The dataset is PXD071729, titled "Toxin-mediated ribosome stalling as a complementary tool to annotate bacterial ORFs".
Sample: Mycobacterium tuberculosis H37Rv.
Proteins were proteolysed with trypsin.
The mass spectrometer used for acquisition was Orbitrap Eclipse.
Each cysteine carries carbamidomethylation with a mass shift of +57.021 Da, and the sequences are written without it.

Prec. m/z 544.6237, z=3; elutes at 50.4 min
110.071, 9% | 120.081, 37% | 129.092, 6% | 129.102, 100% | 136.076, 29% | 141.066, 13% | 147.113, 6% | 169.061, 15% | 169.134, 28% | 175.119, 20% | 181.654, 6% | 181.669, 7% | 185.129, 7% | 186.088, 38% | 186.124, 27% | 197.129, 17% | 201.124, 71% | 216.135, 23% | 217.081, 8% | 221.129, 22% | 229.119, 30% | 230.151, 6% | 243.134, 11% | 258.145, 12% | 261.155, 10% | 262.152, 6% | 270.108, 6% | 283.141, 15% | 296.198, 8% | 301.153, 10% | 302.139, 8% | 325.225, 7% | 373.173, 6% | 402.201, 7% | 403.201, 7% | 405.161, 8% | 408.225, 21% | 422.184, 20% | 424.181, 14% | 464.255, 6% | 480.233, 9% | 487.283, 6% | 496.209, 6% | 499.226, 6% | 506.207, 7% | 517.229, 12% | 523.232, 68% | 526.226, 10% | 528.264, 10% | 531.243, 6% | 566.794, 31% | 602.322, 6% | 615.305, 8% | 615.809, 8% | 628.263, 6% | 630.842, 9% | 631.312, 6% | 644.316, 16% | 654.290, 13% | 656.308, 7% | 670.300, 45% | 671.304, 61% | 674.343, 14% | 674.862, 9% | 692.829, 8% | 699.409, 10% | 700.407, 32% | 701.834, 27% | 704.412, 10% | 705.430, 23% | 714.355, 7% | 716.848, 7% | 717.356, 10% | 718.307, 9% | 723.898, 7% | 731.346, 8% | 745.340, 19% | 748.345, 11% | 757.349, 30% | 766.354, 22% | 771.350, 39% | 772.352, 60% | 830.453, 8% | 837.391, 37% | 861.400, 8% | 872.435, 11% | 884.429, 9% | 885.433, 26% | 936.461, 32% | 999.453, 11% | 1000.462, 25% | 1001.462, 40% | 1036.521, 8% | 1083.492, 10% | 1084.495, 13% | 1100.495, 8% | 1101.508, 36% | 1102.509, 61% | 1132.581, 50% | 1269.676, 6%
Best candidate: ANVSKPVVYEHFGGK (99%)
Theoretical neutral mass: 1630.8467 Da | Precursor error: +1.5 ppm | Explained intensity: 25% | Bond coverage: 8 of 14 | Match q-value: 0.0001 | Protein: Probable transcriptional regulatory protein (Probably TetR-family) (Rv1019, P96381) | Position in protein: 35-49 | Taxon: Mycobacterium tuberculosis | Neutral mass: 1630.849 Da
Ions assigned: {"110.071": "immonium H", "120.081": "immonium F", "129.102": "y1-H2O", "136.076": "immonium Y", "147.113": "y1", "169.061": "b2-NH3", "186.088": "b2", "186.124": "y2-H2O", "261.155": "y3", "408.225": "y4", "566.794": "y10²⁺", "630.842": "y11²⁺", "723.898": "y13²⁺", "837.391": "y7", "936.461": "y8", "1132.581": "y10"}
Likely co-fragmented peptide: VEDGKTDITFTCSR, 3+, precursor 543.59. Ions: y1 175.119, b2 229.119, y2 262.152, y3 422.184, y4 523.232, y5 670.300, b7 745.340, y6 771.350, y7 884.429, y8 999.453